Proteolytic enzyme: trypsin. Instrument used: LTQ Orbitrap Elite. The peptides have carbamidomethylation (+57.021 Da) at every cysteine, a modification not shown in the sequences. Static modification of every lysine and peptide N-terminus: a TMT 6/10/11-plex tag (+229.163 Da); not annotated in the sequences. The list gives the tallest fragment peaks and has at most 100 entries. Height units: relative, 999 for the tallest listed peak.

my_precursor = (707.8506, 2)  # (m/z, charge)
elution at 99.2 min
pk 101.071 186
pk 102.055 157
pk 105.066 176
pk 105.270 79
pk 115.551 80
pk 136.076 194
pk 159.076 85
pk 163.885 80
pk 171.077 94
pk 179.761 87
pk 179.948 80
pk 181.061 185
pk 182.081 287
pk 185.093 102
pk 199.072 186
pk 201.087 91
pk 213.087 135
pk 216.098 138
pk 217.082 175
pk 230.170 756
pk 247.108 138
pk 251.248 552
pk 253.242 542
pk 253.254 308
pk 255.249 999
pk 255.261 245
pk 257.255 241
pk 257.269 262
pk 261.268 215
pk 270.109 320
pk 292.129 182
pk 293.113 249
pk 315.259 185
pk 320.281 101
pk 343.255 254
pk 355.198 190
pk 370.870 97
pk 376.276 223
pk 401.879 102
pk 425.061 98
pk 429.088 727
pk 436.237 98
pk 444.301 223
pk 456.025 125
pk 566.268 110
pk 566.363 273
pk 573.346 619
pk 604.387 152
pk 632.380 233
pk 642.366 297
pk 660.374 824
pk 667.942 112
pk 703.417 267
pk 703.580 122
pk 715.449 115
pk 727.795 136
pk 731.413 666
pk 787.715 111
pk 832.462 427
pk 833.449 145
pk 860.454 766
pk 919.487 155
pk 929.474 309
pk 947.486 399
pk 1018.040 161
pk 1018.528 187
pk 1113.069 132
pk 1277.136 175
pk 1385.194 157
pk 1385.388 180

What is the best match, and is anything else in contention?
#1 LTESAESASQY: near certain, 99%

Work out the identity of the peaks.
101.07 = imm Q; 102.06 = imm E; 136.08 = imm Y; 182.08 = y1; 230.17 = intact tag; 292.13 = y2-18; 293.11 = y2-17; 315.26 = a1; 343.26 = b1; 444.30 = b2; 573.35 = b3; 632.38 = a4; 642.37 = b4-18; 660.37 = b4; 703.42 = a5; 731.41 = b5; 832.46 = a6; 860.45 = b6; 919.49 = a7; 929.47 = b7-18; 947.49 = b7; 1018.53 = b8

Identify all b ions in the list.
b1, b2, b3, b4, b5, b6, b7 and b8.

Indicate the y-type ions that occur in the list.
y1.